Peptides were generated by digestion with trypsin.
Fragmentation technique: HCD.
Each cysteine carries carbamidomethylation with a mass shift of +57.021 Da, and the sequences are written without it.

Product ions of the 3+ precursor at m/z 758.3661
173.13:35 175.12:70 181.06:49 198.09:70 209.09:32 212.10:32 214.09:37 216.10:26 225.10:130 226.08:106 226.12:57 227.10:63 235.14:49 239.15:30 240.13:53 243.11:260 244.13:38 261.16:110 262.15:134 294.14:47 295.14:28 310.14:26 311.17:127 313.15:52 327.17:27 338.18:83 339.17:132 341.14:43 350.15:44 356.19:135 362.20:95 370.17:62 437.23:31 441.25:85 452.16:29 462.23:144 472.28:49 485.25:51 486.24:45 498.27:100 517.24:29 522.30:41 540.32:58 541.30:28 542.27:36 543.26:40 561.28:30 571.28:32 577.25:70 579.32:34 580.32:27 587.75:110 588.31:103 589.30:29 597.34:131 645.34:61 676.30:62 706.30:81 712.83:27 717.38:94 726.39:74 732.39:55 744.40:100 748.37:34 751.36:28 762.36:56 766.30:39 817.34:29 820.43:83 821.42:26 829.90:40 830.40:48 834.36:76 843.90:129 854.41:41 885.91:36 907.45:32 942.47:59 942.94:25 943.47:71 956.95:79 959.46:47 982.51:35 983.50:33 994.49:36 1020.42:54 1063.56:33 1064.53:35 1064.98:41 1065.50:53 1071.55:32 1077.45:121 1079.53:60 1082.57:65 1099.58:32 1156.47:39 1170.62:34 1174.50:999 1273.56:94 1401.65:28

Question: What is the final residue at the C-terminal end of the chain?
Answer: It is arginine (R).

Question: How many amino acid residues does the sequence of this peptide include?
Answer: The peptide is 21 residues long.

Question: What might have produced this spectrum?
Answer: QNIFGPSQKVPGGEQEDAESR
Reliability: confident

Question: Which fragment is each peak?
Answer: 175.12 is y1, 198.09 is SQ-H2O internal, 212.10 is PGG internal, 216.10 is SQ internal, 225.10 is b2-H2O, 226.08 is b2-NH3, 243.11 is b2, 262.15 is y2, 295.14 is PSQ-H2O internal, 311.17 is VPGG internal, 313.15 is PSQ internal, 338.18 is b3-H2O, 339.17 is b3-NH3, 341.14 is PGGE internal, 356.19 is b3, 370.17 is GPSQ internal, 462.23 is y4, 485.25 is b4-H2O, 486.24 is b4-NH3, 541.30 is b10-H2O 2+, 542.27 is b5-H2O, 543.26 is b5-NH3, 577.25 is y5, 587.75 is y11 2+, 706.30 is y6, 817.34 is y7-NH3, 834.36 is y7, 854.41 is b8-H2O, 885.91 is y17 2+, 959.46 is y18 2+, 982.51 is b9-H2O, 983.50 is b9-NH3, 1020.42 is y9, 1077.45 is y10, 1082.57 is b10-NH3, 1099.58 is b10, 1156.47 is y11-H2O, 1174.50 is y11, 1273.56 is y12, 1401.65 is y13